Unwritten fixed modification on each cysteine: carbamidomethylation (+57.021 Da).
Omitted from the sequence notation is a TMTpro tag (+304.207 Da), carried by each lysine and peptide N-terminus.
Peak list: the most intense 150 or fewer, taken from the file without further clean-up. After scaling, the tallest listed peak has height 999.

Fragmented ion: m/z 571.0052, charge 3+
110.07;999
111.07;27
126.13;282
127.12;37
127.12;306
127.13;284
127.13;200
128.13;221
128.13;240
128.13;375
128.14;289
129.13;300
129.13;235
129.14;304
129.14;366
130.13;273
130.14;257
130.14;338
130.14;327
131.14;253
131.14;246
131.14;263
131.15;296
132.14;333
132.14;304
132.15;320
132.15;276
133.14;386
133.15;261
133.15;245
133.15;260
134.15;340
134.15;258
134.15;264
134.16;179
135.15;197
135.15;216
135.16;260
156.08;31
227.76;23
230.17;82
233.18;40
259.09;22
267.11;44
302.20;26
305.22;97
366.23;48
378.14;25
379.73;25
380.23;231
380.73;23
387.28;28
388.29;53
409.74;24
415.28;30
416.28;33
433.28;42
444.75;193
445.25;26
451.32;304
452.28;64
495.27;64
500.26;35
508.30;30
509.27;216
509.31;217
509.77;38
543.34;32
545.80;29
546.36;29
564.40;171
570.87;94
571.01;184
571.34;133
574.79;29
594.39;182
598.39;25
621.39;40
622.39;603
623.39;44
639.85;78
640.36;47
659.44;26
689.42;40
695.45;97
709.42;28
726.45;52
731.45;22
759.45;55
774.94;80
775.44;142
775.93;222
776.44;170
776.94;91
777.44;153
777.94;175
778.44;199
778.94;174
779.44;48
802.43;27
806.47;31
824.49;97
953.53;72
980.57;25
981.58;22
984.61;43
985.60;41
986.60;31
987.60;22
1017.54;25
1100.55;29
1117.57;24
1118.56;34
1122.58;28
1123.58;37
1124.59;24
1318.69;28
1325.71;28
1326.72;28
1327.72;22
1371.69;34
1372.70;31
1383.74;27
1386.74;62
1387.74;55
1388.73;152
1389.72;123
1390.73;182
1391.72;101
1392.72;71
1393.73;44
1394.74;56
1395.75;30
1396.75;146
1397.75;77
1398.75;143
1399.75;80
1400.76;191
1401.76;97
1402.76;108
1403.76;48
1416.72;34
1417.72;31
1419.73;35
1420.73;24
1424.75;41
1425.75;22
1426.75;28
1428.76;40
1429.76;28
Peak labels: 451.32 y1 +K, 802.43 y4 +AE[Cation:Na]E, 433.28 b1 +Q, 546.36 b2 +L, 659.44 b3 +L, 571.01 parent(3+), 110.07 immonium H, 305.22 whole tag, 126.13 reporter, 127.12 reporter, 127.12 reporter, 127.13 reporter, 127.13 reporter, 128.13 reporter, 128.13 reporter, 128.13 reporter, 128.14 reporter, 129.13 reporter, 129.13 reporter, 129.14 reporter, 129.14 reporter, 130.13 reporter, 130.14 reporter, 130.14 reporter, 130.14 reporter, 131.14 reporter, 131.14 reporter, 131.14 reporter, 131.15 reporter, 132.14 reporter, 132.14 reporter, 132.15 reporter, 132.15 reporter, 133.14 reporter, 133.15 reporter, 133.15 reporter, 133.15 reporter, 134.15 reporter, 134.15 reporter, 134.15 reporter, 134.16 reporter, 135.15 reporter, 135.15 reporter, 135.16 reporter, 111.07 immonium H M+1, 571.34 parent(3+) M+1
Proposed peptide: QLLHLAEEK, carrying a sodium ion in place of a proton (+21.982 Da) at an undetermined site
Posterior probability: 0.35

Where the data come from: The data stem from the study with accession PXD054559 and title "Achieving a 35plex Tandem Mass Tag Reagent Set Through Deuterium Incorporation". In terms of species, the sample is from Homo sapiens. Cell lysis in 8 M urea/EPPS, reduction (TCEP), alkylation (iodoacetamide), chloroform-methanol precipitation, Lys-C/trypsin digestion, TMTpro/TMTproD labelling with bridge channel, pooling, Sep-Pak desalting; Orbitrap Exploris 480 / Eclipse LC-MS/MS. Sample details: material: cells. Proteins were subjected to digestion with trypsin. Fragmentation type: HCD.